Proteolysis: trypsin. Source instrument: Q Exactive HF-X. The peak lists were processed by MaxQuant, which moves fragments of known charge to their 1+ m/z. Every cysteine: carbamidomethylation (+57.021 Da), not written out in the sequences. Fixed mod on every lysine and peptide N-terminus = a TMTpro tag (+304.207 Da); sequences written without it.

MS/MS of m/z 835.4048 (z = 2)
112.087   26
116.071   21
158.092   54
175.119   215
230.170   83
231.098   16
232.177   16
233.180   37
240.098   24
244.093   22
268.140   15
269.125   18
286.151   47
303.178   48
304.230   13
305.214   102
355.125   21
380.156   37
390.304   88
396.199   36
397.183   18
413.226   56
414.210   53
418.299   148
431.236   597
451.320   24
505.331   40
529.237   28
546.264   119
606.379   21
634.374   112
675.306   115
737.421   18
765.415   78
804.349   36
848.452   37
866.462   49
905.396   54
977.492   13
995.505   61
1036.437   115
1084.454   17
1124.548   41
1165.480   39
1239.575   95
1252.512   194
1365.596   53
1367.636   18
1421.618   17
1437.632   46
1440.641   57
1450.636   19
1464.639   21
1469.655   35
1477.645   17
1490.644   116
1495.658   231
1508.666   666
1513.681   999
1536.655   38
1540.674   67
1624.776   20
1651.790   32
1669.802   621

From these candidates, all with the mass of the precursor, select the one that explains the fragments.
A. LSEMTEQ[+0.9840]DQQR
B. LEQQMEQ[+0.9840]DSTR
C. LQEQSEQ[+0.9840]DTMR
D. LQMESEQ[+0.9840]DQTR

A

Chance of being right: 0.99
Fragment assignments:
112.09	imm. R-NH3
158.09	y1-NH3
175.12	y1
231.10	internal-TE
244.09	internal-DQ
286.15	y2-NH3
303.18	y2
305.21	cleaved tag
390.30	a1
413.23	y3-H2O
414.21	y3-NH3
418.30	b1
431.24	y3
505.33	b2
529.24	y4-NH3
546.26	y4
606.38	a3
634.37	b3
675.31	y5
737.42	a4
765.42	b4
804.35	y6
848.45	b5-H2O
866.46	b5
905.40	y7
977.49	b6-H2O
995.51	b6
1036.44	y8
1124.55	b7
1165.48	y9
1239.58	b8
1252.51	y10
1367.64	b9
1669.80	parent